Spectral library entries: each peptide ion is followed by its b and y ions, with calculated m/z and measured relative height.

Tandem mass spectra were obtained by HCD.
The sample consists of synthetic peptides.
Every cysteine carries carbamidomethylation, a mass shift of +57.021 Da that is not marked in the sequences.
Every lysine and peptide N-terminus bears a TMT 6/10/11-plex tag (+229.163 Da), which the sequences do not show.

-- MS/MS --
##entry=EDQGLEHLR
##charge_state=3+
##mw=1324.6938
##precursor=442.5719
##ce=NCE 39
m/z	интенсивность	отнесение
175.119	62	y1
213.135	27	y3++
277.656	2	y4++
288.203	40	y2
334.198	1	y5++
359.213	22	b1
362.709	3	y6++
425.262	66	y3
474.240	100	b2
554.305	69	y4
602.298	28	b3
659.320	84	b4
667.389	12	y5
724.410	15	y6
772.404	7	b5
901.446	4	b6
967.496	1	y8

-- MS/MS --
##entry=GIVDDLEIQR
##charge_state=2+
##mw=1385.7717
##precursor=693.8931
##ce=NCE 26
m/z	интенсивность	отнесение
175.119	33	y1
287.192	9	b1
303.178	5	y2
400.276	20	b2
416.262	34	y3
499.344	11	b3
545.304	3	y4
614.371	51	b4
658.388	94	y5
729.398	100	b5
773.415	47	y6
842.482	11	b6
888.442	9	y7
971.525	51	b7
987.511	13	y8
1084.609	18	b8
1100.595	5	y9
1212.667	15	b9

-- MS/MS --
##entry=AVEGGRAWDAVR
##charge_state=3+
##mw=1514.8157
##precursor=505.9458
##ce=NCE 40
m/z	интенсивность	отнесение
175.119	65	y1
274.187	4	y2
301.207	21	b1
345.224	61	y3
400.235	6	b6++
400.276	22	b2
435.753	3	b7++
460.251	20	y4
494.260	17	y9++
528.793	3	b8++
529.318	19	b3
558.781	3	y10++
586.307	100	b9++
608.315	7	y11++
621.825	17	b10++
643.361	6	b5
646.331	18	y5
671.359	7	b11++
717.368	20	y6
1171.606	2	b9

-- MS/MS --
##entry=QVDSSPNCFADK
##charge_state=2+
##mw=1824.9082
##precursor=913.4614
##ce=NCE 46
m/z	интенсивность	отнесение
358.229	100	b1
376.276	58	y1
457.297	20	b2
491.303	12	y2
562.340	10	y3
572.324	72	b3
659.356	21	b4
709.408	5	y4
746.388	11	b5
869.439	2	y5
957.484	3	b7
983.482	1	y6
1080.535	2	y7

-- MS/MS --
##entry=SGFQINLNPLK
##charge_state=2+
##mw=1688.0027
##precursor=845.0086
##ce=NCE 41
m/z	интенсивность	отнесение
317.202	21	b1
374.224	28	b2
376.276	70	y1
489.360	11	y2
521.292	49	b3
586.413	98	y3
649.351	100	b4
700.456	24	y4
762.435	36	b5
813.540	8	y5
876.478	66	b6
927.582	11	y6
989.562	18	b7
1040.667	5	y7
1103.605	28	b8
1168.725	1	y8
1200.657	2	b9
1313.741	2	b10

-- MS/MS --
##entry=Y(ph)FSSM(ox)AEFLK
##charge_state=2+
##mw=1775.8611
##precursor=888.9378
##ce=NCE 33
m/z	интенсивность	отнесение
376.276	100	y1
473.200	36	b1
489.360	26	y2
620.268	17	b2
636.428	32	y3
707.300	9	b3
765.471	14	y4
836.508	20	y5
941.368	5	b5
983.543	5	y6
1012.405	5	b6
1070.575	3	y7
1141.447	10	b7
1157.607	5	y8
1288.516	4	b8
1304.676	6	y9
1401.600	5	b9

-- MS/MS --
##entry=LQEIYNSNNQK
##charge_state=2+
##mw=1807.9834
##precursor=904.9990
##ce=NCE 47
m/z	интенсивность	отнесение
343.254	94	b1
376.276	34	y1
471.313	86	b2
504.334	10	y2
600.355	100	b3
618.377	6	y3
713.440	19	b4
732.420	2	y4
819.452	4	y5
876.503	8	b5
990.546	4	b6
1096.558	2	y7

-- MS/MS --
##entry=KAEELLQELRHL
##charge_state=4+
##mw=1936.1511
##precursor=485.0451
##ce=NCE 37
m/z	интенсивность	отнесение
132.102	3	y1
269.161	5	y2
269.677	2	y4++
294.218	1	b1++
329.736	3	b2++
394.258	20	b3++
425.262	6	y3
458.779	100	b4++
515.321	59	b5++
538.346	12	y4
557.006	8	b10+++
571.863	13	b6++
602.693	1	b11+++
635.892	4	b7++
667.389	13	y5
700.414	3	b8++
756.956	1	b9++
795.447	12	y6
908.531	2	y7
916.550	2	b4

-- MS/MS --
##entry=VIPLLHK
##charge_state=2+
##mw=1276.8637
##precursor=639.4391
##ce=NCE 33
m/z	интенсивность	отнесение
329.239	81	b1
376.276	46	y1
418.781	14	y5++
442.323	100	b2
475.323	11	y6++
513.335	35	y2
539.375	2	b3
626.419	16	y3
652.460	12	b4
739.503	5	y4
765.544	14	b5
836.556	89	y5
902.602	6	b6
949.640	18	y6